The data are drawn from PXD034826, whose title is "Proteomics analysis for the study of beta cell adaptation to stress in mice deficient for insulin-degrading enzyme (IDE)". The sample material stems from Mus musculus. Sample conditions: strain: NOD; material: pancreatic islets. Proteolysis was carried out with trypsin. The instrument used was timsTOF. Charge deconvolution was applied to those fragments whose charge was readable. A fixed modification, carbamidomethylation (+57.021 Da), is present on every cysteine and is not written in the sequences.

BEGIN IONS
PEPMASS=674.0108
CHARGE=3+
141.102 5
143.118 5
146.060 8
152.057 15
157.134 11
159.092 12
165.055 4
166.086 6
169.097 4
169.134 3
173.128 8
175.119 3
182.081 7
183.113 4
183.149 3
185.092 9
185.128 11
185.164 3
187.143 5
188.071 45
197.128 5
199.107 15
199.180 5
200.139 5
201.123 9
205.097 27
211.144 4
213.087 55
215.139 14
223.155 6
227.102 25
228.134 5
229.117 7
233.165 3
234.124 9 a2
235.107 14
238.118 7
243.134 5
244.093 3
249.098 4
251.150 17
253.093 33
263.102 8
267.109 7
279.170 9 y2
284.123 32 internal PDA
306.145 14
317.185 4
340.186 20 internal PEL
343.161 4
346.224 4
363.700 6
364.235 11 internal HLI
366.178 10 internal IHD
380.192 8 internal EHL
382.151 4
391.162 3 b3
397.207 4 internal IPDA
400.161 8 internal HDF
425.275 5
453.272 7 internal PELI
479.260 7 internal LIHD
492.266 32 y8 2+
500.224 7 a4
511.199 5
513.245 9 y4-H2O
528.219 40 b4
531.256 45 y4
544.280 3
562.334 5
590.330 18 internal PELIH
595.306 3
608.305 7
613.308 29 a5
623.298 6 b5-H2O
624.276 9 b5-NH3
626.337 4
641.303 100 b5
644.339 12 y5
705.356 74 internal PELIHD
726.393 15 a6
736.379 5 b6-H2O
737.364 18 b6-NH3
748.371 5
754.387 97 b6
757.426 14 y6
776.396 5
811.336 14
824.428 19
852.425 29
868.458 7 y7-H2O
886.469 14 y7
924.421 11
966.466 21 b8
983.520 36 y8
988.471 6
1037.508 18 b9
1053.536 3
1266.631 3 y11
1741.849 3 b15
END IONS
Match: NFEHLIPDAPELIHDFL
Confidence: near certain
Chemical formula: C95H138N22O27
Precursor mass error: +0.2 ppm
Matched intensity: 55%
Bonds covered: 11 of 16
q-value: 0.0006
Order not shown by the fragments: N1-E3, P7-D8, H14-D15, F16-L17